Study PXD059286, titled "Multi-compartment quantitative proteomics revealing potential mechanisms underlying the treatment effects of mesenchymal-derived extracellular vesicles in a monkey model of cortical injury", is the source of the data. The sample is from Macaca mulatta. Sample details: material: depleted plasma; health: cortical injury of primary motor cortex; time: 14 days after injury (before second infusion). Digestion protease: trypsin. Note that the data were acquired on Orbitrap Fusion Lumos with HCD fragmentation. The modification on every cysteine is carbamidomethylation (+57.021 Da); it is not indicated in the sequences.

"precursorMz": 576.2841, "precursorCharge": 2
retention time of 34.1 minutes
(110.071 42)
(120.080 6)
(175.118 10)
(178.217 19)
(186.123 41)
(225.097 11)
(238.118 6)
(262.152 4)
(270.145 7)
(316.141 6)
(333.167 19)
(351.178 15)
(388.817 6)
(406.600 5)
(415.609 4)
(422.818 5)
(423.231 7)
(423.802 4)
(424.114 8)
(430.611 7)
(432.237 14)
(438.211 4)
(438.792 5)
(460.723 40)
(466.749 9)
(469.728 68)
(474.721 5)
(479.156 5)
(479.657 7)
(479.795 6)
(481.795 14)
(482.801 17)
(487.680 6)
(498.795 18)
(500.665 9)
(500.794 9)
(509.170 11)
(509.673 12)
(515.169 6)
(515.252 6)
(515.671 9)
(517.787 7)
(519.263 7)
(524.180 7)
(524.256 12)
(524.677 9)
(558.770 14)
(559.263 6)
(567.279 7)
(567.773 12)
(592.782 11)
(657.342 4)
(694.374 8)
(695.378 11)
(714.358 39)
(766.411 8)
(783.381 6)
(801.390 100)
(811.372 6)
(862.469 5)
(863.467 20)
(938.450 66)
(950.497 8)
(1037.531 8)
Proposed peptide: NVHSGSTFFR [confident, 99%]
Modifications: none; Molecular formula: C51H74N16O15; Monoisotopic mass: 1150.5520 Da; Precursor mass error: +1.5 ppm; Explained intensity: 56%; Cleavages seen: 6 of 9; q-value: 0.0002; Order taken from the database: S6-F9
Peak annotations: {"y(1)": 175.118, "y(5)": 657.342, "y(6)": 714.358, "y(7)": 801.390, "y(8)": 938.450, "y(8)++": 469.728, "y(9)++": 519.263, "b(3)": 351.178, "b(4)": 438.211, "y(7)-H2O": 783.381, "y(8)-H2O++": 460.723, "b(3)-H2O": 333.167, "a(2)": 186.123, "precursor-H2O++": 567.279, "precursor-NH3++": 567.773, "int HS": 225.097, "imm H": 110.071, "imm F": 120.080}